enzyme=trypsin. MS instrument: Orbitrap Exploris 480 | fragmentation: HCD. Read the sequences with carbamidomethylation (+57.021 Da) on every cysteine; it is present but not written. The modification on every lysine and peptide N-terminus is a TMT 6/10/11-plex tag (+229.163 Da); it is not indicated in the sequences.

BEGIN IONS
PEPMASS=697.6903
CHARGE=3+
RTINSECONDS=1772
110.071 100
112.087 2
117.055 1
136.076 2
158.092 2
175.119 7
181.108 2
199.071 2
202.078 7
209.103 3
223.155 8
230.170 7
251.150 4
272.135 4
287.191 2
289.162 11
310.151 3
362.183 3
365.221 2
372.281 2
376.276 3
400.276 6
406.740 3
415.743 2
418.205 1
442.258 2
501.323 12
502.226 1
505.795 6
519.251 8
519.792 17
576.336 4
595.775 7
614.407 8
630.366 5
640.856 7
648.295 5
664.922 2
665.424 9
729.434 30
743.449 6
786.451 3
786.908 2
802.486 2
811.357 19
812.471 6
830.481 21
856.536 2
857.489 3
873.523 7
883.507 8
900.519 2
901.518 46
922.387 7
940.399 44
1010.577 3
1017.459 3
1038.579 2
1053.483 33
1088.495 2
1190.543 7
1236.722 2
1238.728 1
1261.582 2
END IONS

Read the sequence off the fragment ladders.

A precursor at m/z 697.6903 with charge 3+ means a neutral mass of 2090.049 Da.

We read the y series from the C-terminus, starting from water plus a proton (19.018):
y1 175.119: +156.101 = R
y2 289.162: +114.043 = N
y3 418.205: +129.043 = E
y4 519.251: +101.046 = T
y5 648.295: +129.044 = E
y6 811.357: +163.062 = Y
y7 940.399: +129.042 = E
y8 1053.483: +113.084 = L/I
y9 1190.543: +137.060 = H
y10 1261.582: +71.039 = A
Whole peptide (MH+) minus the last y ion: 829.47 = unidentified residues

b ions in order from the N-terminus, measured from a proton (1.007):
b1 287.191: +286.184 = G with the terminal +229.16
b2 400.276: +113.085 = L/I
b3 501.323: +101.047 = T
b4 614.407: +113.084 = L/I
b5 729.434: +115.027 = maybe D
b6 830.481: +101.047 = T
b7 901.518: +71.037 = A
b8 1038.579: +137.061 = H

Reading, N- to C-terminus: GLTL{115.027}TAHLEYETENR (unresolved stretches are given as masses). L is written for L/I.

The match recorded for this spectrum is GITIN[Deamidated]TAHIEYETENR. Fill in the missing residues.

The gap of 115.027 is N[Deamidated], calculated 115.027.
The peptide's calculated mass is 2090.048 Da.

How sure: 99%
Fragment ions:
110.071: H immonium
112.087: R-NH3 immonium
136.076: Y immonium
158.092: y1-NH3
175.119: y1
181.108: internal AH-CO
209.103: internal AH
223.155: internal HI-CO
230.170: intact tag
251.150: internal HI
272.135: y2-NH3
287.191: b1
289.162: y2
310.151: internal TAH
372.281: a2
400.276: b2
418.205: y3
501.323: b3
502.226: y4-NH3
519.251: y4
519.792: b8++
576.336: b9++
595.775: y9++
614.407: b4
640.856: b10++
648.295: y5
729.434: b5
786.908: b12++
802.486: a6
811.357: y6
812.471: b6-H2O
830.481: b6
873.523: a7
883.507: b7-H2O
901.518: b7
922.387: y7-H2O
940.399: y7
1010.577: a8
1038.579: b8
1053.483: y8
1190.543: y9
1261.582: y10